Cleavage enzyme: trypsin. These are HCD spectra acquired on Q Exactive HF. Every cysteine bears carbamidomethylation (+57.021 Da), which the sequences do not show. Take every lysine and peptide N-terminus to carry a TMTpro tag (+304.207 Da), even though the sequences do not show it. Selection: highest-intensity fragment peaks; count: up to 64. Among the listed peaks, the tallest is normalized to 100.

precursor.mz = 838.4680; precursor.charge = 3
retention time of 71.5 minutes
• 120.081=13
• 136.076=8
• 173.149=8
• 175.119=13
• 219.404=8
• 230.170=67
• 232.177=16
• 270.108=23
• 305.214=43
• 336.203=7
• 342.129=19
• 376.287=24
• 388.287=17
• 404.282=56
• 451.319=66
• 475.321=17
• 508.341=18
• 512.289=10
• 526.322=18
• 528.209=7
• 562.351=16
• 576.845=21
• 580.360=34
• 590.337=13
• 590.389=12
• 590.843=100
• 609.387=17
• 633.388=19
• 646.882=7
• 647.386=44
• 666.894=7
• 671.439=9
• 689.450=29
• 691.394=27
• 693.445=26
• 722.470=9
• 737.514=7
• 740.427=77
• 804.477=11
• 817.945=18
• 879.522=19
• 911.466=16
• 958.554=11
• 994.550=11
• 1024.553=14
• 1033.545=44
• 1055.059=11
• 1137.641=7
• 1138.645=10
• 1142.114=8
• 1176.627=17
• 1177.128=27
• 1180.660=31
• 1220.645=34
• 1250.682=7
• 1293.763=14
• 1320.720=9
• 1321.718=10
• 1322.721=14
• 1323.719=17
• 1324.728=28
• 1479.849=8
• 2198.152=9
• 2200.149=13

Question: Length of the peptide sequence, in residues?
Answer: Number of residues: 13.

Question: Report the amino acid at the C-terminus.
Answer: Lysine, i.e. K.

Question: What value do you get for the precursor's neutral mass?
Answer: Using (m/z − 1.00728) × 3, the mass is 2512.382 Da.

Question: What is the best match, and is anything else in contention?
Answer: KGQEEIPEDWLEK
Match confidence: high
Runners-up: n/a

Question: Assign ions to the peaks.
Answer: 305.214 cleaved tag, 342.129 int. PED, 451.319 y(1), 526.322 b(4)++, 528.209 int. PEDW, 562.351 y(2)-H2O, 580.360 y(2), 590.843 b(5)++, 647.386 b(6)++, 693.445 y(3), 737.514 b(1), 817.945 b(9)++, 879.522 y(4), 994.550 y(5), 1220.645 y(7), 1293.763 b(6)

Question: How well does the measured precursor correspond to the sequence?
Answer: Theoretical m/z 838.4738; mass error -6.9 ppm.

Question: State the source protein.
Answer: Alpha-glucan phosphorylase 2, cytosolic (PHS2, Q9SD76), residues 176 to 188 (other genes whose proteins hold it: 2).

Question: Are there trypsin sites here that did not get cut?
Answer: Missed after K1; count 1.